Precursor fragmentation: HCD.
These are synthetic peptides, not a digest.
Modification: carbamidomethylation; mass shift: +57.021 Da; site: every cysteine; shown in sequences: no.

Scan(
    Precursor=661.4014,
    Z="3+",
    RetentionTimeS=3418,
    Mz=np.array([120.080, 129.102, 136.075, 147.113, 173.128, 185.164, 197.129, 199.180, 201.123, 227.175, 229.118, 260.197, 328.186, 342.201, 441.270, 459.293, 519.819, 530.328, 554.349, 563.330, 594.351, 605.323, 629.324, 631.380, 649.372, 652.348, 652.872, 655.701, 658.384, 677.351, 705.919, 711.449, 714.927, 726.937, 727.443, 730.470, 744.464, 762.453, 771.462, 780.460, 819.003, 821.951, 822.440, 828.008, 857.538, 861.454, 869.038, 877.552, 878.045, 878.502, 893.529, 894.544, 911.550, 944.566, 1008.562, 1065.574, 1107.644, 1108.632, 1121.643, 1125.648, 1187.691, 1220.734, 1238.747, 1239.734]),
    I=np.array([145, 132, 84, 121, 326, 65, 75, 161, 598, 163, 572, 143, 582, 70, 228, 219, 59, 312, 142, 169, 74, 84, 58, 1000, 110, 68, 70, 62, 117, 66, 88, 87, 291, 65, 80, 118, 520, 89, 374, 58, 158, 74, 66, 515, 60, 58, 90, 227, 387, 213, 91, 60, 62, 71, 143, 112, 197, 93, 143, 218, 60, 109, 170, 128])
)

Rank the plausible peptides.
DLVLLLQKDSLLTAAQLK (confidence 99%)

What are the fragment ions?
  129.102 y1-18
  147.113 y1
  199.180 internal LL-28
  201.123 a2
  227.175 internal LL
  229.118 b2
  260.197 y2
  328.186 b3
  441.270 b4
  459.293 y4
  519.819 b9^2
  530.328 y5
  554.349 b5
  563.330 b10^2
  594.351 y11^2
  631.380 y6
  649.372 y12-18^2
  658.384 y12^2
  705.919 y13-18^2
  714.927 y13^2
  726.937 b13^2
  727.443 y7-17
  744.464 y7
  762.453 b14^2
  771.462 y14^2
  819.003 y15-18^2
  828.008 y15^2
  857.538 y8
  869.038 y16-17^2
  877.552 y16^2
  944.566 y9
  1107.644 b10-18
  1108.632 b10-17
  1125.648 b10
  1187.691 y11
  1220.734 b11-18
  1238.747 b11